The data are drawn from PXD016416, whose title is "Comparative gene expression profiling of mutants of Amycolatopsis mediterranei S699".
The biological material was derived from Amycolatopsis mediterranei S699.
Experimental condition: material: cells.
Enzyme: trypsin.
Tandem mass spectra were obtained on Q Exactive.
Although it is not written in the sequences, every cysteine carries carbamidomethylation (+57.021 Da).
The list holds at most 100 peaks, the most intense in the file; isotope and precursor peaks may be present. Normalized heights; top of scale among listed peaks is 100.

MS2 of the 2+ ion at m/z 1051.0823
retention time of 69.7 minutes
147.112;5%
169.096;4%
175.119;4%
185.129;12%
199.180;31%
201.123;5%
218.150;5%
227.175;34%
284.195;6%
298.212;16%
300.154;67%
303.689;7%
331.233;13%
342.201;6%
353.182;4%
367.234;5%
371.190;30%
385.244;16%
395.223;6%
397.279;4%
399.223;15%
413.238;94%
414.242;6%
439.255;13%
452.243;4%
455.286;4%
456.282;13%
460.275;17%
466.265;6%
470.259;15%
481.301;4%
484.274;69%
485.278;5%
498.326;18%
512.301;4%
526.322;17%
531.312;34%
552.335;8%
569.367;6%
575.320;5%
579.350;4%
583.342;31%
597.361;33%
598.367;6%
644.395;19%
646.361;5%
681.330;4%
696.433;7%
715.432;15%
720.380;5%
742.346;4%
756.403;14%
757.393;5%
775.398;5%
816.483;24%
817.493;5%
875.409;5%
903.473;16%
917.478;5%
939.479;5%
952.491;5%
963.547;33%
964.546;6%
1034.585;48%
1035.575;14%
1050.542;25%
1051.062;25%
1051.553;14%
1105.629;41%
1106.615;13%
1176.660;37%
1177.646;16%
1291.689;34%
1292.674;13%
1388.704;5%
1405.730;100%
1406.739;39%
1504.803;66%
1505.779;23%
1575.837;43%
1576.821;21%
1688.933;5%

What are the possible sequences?
ILADLAVNDAAAFTALAELAK
Certainty: secure

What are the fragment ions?
y(1) 147.11, internal LA 185.13, a(2) 199.18, y(2)-17 201.12, y(2) 218.15, b(2) 227.18, internal LAV 284.20, b(3) 298.21, internal LAD 300.15, y(3) 331.23, internal ADLA 371.19, a(4) 385.24, b(4)-18 395.22, internal DLAV 399.22, b(4) 413.24, b(4) iso1 414.24, y(4) 460.28, a(5) 498.33, b(5) 526.32, y(5) 531.31, a(6) 569.37, b(6)-18 579.35, b(6) 597.36, b(6) iso1 598.37, y(6) 644.40, b(7) 696.43, y(7) 715.43, y(8) 816.48, y(8) iso1 817.49, y(9) 963.55, y(9) iso1 964.55, y(10) 1034.59, y(11) 1105.63, y(12) 1176.66, y(13) 1291.69, y(14)-17 1388.70, y(14) 1405.73, y(14) iso1 1406.74, y(15) 1504.80, y(16) 1575.84, y(17) 1688.93

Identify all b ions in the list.
b2, b3, b4, b5, b6 and b7.

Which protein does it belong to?
Large ribosomal subunit protein bL20 (rplT, A0A9R0UBF7), residues 94 to 114.

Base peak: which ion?
m/z 1405.730 is due to y(14), that is, the last 14 residues (NDAAAFTALAELAK), charge 1+.

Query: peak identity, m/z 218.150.
Peak at m/z 218.150, assigned y(2): the last 2 residues (AK), charge 1+.